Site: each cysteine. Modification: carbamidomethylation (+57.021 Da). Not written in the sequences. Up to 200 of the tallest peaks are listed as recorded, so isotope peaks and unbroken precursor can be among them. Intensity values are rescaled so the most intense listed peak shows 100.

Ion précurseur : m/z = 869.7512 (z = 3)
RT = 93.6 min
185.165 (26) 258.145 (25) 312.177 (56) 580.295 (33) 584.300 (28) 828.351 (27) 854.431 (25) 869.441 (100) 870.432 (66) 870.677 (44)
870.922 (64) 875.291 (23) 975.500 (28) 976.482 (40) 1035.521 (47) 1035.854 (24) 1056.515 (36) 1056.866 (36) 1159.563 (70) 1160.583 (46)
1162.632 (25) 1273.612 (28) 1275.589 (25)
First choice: SIGASSVIEGGQTM(ox)NPSTEDIAEAVK - about even, 60%
Precursor neutral mass: 2606.232 Da
Peak labels: b3+ (258.145); y11++ (580.295); b7-H2O+ (584.300); y9+ (975.500)

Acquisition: The sample was prepared from Bacillus atrophaeus ATCC 9372. Sample details: strain: ATCC 9372; material: spores; extract: SDS-PAGE single band, trypsin digest. Digestion: trypsin. Which instrument? Q Exactive HF.